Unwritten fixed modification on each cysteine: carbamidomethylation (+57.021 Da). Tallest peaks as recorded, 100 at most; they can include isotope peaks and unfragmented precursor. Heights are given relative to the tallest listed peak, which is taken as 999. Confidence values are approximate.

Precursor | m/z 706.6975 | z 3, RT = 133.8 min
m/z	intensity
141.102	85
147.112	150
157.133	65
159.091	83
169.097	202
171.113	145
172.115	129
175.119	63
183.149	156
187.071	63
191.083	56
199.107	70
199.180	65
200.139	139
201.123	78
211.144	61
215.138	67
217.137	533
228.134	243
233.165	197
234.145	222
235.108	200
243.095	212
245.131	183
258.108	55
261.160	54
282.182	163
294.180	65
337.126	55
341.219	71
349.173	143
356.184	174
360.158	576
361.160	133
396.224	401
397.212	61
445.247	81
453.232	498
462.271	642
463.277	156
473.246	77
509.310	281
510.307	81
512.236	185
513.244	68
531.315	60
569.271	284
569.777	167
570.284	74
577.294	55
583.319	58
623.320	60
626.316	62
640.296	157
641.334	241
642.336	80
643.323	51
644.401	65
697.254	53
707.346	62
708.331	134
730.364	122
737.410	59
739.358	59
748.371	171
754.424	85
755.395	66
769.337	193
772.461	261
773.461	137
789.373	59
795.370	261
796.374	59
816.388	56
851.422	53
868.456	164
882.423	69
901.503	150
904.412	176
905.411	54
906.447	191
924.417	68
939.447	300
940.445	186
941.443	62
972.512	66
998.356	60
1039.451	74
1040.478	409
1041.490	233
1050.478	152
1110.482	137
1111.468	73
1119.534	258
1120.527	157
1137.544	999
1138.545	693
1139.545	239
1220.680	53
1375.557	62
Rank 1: MIDLPALNLPTGLEQYDSK (99%)
Calculated monoisotopic mass: 2117.0715 Da
Precursor mass error: -0.4 ppm
Backbone bonds with an ion: 16 of 18
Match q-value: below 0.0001
Protein's organism: Bdellovibrio bacteriovorus
Observed mass: 2117.071 Da
Fragment annotation: 1137.544 y10; 1138.545 y10 isotope; 360.158 b3; 217.137 a2; 1040.478 y9; 396.224 internal PALN; 939.447 y8; 569.271 y10++; 509.310 internal PALNL; 1119.534 y10-H2O; 641.334 b6; 1139.545 y10 2nd isotope; 1041.490 y9 isotope; 234.145 y2; 769.337 y6; 940.445 y8 isotope; 512.236 y4; 245.131 b2; 569.777 y10++ isotope; 868.456 b8; 282.182 internal LPA; 640.296 y5; 147.112 y1; 349.173 y3; 361.160 b3 isotope; 730.364 y13-H2O++; 754.424 b7; 445.247 a4; 642.336 b6 isotope; 473.246 b4; 570.284 y10++ 2nd isotope; 341.219 internal LNL; 882.423 y7; 513.244 y4 isotope; 626.316 internal PTGLEQ; 941.443 y8 2nd isotope; 397.212 internal DLPA; 623.320 b6-H2O; 851.422 b8-NH3

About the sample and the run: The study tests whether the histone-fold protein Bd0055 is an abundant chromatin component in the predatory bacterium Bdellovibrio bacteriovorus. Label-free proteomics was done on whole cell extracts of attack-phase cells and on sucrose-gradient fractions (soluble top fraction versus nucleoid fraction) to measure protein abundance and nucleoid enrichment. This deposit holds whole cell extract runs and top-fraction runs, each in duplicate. Sample details: organism: Bdellovibrio bacteriovorus; material: cells; extract: whole cell extract; method: Q Exactive, HCD, 120 min gradient. Digestion: trypsin. Precursor fragmentation: HCD.